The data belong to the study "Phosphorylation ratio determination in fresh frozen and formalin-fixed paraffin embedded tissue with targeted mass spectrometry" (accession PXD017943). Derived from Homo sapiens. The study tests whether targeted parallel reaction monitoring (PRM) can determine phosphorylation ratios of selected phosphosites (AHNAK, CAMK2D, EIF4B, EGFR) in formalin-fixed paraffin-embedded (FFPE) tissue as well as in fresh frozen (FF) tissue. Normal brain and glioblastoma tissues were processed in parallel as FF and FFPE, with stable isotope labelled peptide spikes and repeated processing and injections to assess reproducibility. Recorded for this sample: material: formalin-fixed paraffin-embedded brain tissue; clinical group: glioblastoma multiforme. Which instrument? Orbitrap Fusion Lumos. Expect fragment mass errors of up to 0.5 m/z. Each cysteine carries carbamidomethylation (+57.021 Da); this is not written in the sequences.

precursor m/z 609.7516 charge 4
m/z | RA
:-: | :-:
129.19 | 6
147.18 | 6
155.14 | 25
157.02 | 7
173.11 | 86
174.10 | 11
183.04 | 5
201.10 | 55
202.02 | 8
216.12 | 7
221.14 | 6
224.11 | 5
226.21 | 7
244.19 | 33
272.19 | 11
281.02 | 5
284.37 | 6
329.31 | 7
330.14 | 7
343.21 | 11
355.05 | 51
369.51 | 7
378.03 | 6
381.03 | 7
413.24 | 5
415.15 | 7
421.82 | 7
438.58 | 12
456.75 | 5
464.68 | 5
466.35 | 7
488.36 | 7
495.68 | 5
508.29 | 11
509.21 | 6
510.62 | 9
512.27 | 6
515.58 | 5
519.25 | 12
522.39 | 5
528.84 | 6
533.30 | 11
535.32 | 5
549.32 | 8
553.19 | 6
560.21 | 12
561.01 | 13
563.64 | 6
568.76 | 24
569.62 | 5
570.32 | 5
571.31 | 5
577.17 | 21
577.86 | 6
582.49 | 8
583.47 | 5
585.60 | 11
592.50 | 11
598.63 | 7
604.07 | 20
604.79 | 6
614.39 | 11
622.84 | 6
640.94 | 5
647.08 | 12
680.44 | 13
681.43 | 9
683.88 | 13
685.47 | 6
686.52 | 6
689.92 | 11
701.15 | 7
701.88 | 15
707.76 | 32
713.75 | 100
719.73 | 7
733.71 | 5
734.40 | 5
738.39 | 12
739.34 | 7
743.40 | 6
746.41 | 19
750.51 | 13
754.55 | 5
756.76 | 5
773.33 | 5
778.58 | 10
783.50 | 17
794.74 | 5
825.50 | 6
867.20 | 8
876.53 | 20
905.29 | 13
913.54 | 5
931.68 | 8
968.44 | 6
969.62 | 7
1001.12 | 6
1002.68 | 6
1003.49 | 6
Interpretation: AEAEENEKETAVS[+79.9663]TEDDSHHK (90%); or AEAEENEKETAVST[+79.9663]EDDSHHK (5%)
Too few site-determining ions to place the modification firmly.
Theoretical neutral mass: 2434.9762 Da
Share of listed intensity explained: 22%
Bond coverage: 7 of 20
Organism: Homo sapiens
Precursor neutral mass: 2434.977 Da
Order taken from the database: A1-E2, E4-E7, K8-S13, T14-E15, S18-H20
Fragment matches, taking the likeliest candidate:
| m/z | ion |
|---|---|
| 147.18 | y1+ |
| 173.11 | a2+ |
| 201.10 | b2+ |
| 244.19 | a3+ |
| 272.19 | b3+ |
| 508.29 | y4+ |
| 519.25 | y9-H3PO4++ |
| 585.60 | prec-H3PO4++++ |
| 738.39 | y6+ |
| 739.34 | y6+ iso1 |
| 773.33 | b7+ |
| 968.44 | y8+ |